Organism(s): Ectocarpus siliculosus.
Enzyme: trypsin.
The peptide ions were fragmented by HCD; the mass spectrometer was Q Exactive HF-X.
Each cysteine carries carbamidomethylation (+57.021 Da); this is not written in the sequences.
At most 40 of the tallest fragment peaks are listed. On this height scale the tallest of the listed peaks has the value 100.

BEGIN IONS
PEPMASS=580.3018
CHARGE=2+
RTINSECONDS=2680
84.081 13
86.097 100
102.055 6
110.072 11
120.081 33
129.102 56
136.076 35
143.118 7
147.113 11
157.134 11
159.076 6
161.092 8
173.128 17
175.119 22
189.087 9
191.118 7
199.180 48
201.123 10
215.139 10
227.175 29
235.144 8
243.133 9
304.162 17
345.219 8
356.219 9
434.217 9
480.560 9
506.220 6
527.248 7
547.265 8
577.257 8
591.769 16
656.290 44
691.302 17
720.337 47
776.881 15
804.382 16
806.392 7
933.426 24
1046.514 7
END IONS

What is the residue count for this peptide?
It has 10 residues.

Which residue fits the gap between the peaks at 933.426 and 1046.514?
The gap equals 113.088 and corresponds to leucine or isoleucine (L/I), which has a residue mass of 113.084.

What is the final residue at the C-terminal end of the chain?
Arginine, i.e. R.

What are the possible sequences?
{"ILELNASDER": "high"}

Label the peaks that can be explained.
y1	175.119
y2	304.162
y4	506.220
y5	577.257
y6	691.302
y7	804.382
y8	933.426
y9	1046.514
b2	227.175
b3	356.219
a2	199.180
int AS	159.076
int LE-CO	215.139
int LE	243.133
L/I immonium	86.097
E immonium	102.055

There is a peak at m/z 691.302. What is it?
What appears at m/z 691.302 is y6, namely the last 6 residues (NASDER), charge 1+.

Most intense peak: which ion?
At m/z 86.097: L/I immonium, corresponding to the immonium ion of leucine or isoleucine.